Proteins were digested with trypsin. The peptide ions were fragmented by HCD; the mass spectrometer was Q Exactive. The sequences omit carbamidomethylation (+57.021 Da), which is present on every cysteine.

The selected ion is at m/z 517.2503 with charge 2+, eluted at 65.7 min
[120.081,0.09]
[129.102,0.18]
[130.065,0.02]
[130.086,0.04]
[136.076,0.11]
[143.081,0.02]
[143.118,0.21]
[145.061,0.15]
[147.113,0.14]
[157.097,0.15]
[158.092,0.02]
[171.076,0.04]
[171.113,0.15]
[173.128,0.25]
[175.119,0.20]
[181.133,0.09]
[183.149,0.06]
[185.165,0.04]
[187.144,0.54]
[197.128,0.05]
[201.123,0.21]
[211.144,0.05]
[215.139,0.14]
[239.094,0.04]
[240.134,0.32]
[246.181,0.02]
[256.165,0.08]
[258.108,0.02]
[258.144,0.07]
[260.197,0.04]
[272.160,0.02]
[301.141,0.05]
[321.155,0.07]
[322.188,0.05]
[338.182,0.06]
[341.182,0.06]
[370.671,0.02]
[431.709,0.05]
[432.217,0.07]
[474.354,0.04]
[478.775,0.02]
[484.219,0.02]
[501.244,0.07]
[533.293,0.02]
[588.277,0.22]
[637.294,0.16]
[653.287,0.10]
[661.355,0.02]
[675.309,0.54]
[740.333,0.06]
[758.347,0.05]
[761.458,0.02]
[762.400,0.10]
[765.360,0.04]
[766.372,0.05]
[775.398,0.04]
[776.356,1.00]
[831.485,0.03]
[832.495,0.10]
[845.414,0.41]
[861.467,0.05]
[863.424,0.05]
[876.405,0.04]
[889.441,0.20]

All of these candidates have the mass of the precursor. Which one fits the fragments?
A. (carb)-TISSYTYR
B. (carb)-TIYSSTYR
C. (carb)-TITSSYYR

The answer is C. Matched b and y ions: 7 for A, 6 for B and 9 for C.

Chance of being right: 90%
Ions assigned: 175.119 [y1], 338.182 [y2], 501.244 [y3], 588.277 [y4], 675.309 [y5], 776.356 [y6], 889.441 [y7], 145.061 [b1], 258.144 [b2], 158.092 [y1-NH3], 321.155 [y2-NH3], 484.219 [y3-NH3], 758.347 [y6-H2O], 240.134 [b2-H2O], 341.182 [b3-H2O], 187.144 [internal IT-CO], 197.128 [internal IT-H2O], 215.139 [internal IT], 136.076 [immonium Y]